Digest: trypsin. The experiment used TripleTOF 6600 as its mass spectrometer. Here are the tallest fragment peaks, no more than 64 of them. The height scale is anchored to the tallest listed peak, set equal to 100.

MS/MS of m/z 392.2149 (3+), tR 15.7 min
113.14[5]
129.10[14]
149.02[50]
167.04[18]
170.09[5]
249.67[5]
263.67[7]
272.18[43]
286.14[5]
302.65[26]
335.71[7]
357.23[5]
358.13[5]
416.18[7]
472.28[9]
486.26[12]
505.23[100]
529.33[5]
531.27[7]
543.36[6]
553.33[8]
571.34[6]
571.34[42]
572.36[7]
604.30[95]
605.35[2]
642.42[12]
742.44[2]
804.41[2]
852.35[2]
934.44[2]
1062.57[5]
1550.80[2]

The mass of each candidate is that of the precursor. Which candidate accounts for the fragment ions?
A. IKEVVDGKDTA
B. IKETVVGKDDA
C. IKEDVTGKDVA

Option B.

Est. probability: 0.99
Peak annotations: 302.65 (y6^2+), 335.71 (b6^2+), 416.18 (internal GKDD), 472.28 (b4), 505.23 (y5), 531.27 (y10^2+), 553.33 (b5-H2O), 571.34 (b5), 604.30 (y6), 804.41 (y8)